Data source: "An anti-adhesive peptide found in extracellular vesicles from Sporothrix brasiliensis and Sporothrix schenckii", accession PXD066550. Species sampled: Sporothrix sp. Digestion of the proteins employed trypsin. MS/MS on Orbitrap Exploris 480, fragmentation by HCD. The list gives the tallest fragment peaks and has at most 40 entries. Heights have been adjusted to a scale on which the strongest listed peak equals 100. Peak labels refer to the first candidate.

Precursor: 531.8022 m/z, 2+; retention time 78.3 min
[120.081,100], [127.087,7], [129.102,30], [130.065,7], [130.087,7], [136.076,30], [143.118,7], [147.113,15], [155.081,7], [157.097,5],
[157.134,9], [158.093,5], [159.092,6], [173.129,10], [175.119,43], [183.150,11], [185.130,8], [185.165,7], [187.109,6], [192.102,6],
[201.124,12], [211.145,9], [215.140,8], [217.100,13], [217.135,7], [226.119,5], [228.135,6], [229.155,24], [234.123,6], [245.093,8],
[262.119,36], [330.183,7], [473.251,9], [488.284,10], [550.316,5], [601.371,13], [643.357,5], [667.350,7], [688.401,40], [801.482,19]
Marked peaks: 175.12 y_1 +R, 488.28 y_4 +LAE, 601.37 y_5 +L, 801.48 y_7 +IS, 262.12 b_2 +FN, 688.40 b_6, 158.09 y_1-NH3, 245.09 b_2-NH3, 234.12 a_2, 157.13 int LA-CO, 173.13 int IS-CO, 185.13 int LA, 201.12 int IS, 228.14 int NI, 120.08 immonium F
Putative IDs:
#1 FNISLLAER [99%]
Mods: none | Formula: C48H79N13O14 | Calculated mass: 1061.5869 Da | Precursor error: +2.7 ppm | Share of listed intensity explained: 56% | Bond coverage: 5 of 8 | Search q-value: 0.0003 | Neutral mass: 1061.590 Da